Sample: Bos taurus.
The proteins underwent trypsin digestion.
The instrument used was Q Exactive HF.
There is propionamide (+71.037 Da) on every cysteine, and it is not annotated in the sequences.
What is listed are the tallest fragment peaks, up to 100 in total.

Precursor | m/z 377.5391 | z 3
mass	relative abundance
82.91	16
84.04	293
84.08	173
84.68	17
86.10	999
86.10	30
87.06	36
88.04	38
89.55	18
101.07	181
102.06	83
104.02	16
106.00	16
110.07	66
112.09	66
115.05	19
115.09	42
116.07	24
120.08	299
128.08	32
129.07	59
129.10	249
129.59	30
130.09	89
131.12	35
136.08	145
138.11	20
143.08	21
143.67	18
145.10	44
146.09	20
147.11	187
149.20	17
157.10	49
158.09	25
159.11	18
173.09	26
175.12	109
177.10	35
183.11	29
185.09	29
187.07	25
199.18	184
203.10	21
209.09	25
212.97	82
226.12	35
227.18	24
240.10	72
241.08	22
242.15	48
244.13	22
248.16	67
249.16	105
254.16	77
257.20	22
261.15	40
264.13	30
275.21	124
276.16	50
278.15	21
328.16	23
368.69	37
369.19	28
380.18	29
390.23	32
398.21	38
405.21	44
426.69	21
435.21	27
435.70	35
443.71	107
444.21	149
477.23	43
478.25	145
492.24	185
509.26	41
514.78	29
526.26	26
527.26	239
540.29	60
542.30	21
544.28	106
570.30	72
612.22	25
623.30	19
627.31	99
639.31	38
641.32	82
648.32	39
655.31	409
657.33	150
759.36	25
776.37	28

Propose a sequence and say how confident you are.
LLQQEEDKK - high, 99%

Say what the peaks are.
84.04 is imm. E-H2O | 84.08 is imm. K-NH3 | 86.10 is imm. L/I | 88.04 is imm. D | 101.07 is imm. Q | 102.06 is imm. E | 129.10 is y1-H2O | 129.59 is y2-NH3 2+ | 130.09 is y1-NH3 | 138.11 is y2 2+ | 147.11 is y1 | 199.18 is a2 | 227.18 is b2 | 257.20 is y2-H2O | 275.21 is y2 | 390.23 is y3 | 443.71 is y7-H2O 2+ | 444.21 is y7-NH3 2+ | 509.26 is y8 2+ | 648.32 is y5 | 759.36 is y6-NH3

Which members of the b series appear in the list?
b2.

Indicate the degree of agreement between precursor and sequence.
-2.1 ppm, based on a calculated m/z of 377.5399.

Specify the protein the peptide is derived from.
Cytoplasmic dynein 2 heavy chain 1 (DYNC2H1, A0AAA9TWT4), residues 3429 to 3437.